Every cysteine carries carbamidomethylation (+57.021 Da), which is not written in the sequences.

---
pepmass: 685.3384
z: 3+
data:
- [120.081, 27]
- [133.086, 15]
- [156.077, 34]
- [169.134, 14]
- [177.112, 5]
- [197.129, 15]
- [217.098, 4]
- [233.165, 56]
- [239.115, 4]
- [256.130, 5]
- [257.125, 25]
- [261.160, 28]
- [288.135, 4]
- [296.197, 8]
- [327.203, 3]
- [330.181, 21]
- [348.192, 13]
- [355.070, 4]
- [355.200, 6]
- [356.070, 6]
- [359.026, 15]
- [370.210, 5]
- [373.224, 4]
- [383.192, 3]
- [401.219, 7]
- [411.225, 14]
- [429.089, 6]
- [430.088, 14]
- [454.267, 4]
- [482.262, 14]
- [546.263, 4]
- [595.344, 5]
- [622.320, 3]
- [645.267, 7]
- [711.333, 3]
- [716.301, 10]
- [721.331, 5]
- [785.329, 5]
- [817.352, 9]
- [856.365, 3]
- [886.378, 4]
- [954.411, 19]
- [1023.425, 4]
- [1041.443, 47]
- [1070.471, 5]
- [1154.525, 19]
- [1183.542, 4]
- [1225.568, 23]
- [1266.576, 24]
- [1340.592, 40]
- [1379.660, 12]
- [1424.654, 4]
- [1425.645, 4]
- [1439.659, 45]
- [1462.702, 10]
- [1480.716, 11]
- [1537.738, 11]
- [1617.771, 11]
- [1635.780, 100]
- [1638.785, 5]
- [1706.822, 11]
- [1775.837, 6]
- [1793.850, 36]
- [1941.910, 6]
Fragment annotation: 156.077 [y1 +H], 257.125 [y2 +T], 370.210 [y3 +I], 645.267 [y5 +CD], 716.301 [y6 +A], 817.352 [y7 +T], 954.411 [y8 +H], 1041.443 [y9 +S], 1154.525 [y10 +I], 1225.568 [y11 +A], 1340.592 [y12 +D], 1439.659 [y13 +V], 1635.780 [y15 +PV], 1706.822 [y16 +A], 1793.850 [y17 +S], 261.160 [b2 +IF], 348.192 [b3 +S], 239.115 [y2-H2O], 1023.425 [y9-H2O], 711.333 [y13-H2O^2+], 1617.771 [y15-H2O], 1775.837 [y17-H2O], 330.181 [b3-H2O], 401.219 [b4-H2O], 233.165 [a2], 169.134 [int. PV-CO], 197.129 [int. PV], 256.130 [int. SAP], 296.197 [int. PVV], 355.200 [int. SAPV], 411.225 [int. PVVD], 482.262 [int. PVVDA], 595.344 [int. PVVDAI], 120.081 [imm(F)]
Best hit: IFSAPVVDAISHTACDITH
Posterior probability: 0.99
Next best: none in contention
Elemental formula: C90H140N24O29S
Monoisotopic mass: 2052.9939 Da
Precursor error: -0.2 ppm
Share of listed intensity explained: 77%
Source protein: Protein yellow (LOC113498622, A0A7E5W1J7)
Position in protein: 389-407
Precursor neutral mass: 2052.993 Da
Specificity: one end was not made by the enzyme

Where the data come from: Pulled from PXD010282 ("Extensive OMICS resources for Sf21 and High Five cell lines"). Organisms in this study: Spodoptera frugiperda and Trichoplusia ni. Sample conditions: strain: High Five; material: cells; extract: tryptic peptides, high pH reversed-phase prefractionated; method: MaxQuant Andromeda peak list, HCD FTMS. The sample was digested using trypsin. The software merged each recognised isotope cluster into one peak at charge 1.